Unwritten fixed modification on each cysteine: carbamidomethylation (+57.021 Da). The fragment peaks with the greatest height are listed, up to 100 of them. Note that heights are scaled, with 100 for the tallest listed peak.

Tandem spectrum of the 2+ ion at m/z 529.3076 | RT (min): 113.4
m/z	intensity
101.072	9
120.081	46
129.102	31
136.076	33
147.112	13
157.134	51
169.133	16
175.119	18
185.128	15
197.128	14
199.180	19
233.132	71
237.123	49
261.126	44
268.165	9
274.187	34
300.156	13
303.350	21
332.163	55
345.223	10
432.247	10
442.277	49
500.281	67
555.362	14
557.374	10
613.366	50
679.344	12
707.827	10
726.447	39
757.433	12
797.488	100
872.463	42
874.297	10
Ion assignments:
m/z 175.119: y1 +R
m/z 274.187: y2 +V
m/z 613.366: y5 +PLE
m/z 726.447: y6 +L
m/z 797.488: y7 +A
m/z 261.126: b2 +M(ox)L
m/z 332.163: b3 +A
m/z 197.128: b2-CH4SO
m/z 268.165: b3-CH4SO
m/z 233.132: a2
m/z 157.134: int(LA-CO)
m/z 185.128: int(LA)
Best candidate: M(ox)LALPLEVR
Probability correct: 0.98
Runners-up: none
Precursor mass error: +0.5 ppm
Intensity explained: 50%
Cleavages seen: 5 of 8
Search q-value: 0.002
Residues whose order the peaks leave open: M1-L2, P5-E7

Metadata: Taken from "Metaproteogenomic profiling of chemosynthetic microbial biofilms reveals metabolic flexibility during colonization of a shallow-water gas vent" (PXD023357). The protein sample was treated with trypsin for digestion.